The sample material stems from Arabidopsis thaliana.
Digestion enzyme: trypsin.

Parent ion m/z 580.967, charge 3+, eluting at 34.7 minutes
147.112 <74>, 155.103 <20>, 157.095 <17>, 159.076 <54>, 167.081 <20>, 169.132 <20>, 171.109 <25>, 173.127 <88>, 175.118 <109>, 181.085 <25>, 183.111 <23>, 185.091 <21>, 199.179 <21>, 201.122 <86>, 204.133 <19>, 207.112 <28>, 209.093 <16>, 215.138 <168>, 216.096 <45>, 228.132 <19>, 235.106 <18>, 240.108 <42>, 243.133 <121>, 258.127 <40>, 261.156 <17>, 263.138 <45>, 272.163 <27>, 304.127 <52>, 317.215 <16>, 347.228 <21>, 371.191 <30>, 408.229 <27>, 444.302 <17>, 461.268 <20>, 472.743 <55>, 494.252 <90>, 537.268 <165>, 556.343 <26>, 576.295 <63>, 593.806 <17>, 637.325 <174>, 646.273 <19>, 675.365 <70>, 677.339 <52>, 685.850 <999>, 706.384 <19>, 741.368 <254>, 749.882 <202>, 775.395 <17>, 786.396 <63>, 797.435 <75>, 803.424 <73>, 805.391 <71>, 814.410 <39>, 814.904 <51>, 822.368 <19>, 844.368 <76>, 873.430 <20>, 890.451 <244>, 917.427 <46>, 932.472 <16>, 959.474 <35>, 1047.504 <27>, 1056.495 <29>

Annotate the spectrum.
internal-PS-CO at 157.095; internal-PS-H2O at 167.081; internal-SI-CO at 173.127; y1 at 175.118; internal-SI-H2O at 183.111; internal-PS at 185.091; internal-SI at 201.122; a2 at 215.138; b2 at 243.133; b3 at 371.191; y6^2 at 408.229; y3 at 444.302; y7^2 at 472.743; y8^2 at 537.268; y9^2 at 593.806; y10^2 at 637.325; y11-NH3^2 at 677.339; y11^2 at 685.850; y12-NH3^2 at 741.368; y12^2 at 749.882; y6-H2O at 797.435; y13-H2O^2 at 805.391; y13^2 at 814.410; y8-NH3 at 1056.495

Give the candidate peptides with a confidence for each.
LEQPSIEENQELRR
Estimated probability: 0.99
Alternatives: none found

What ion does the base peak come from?
m/z 685.850, ion y11^2, the last 11 residues (PSIEENQELRR), charge 2+.

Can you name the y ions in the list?
y1, y3, y6, y7, y8, y9, y10, y11, y12 and y13.

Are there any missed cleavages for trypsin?
Yes, 1; the enzyme did not cut after R13.

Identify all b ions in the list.
b2 and b3.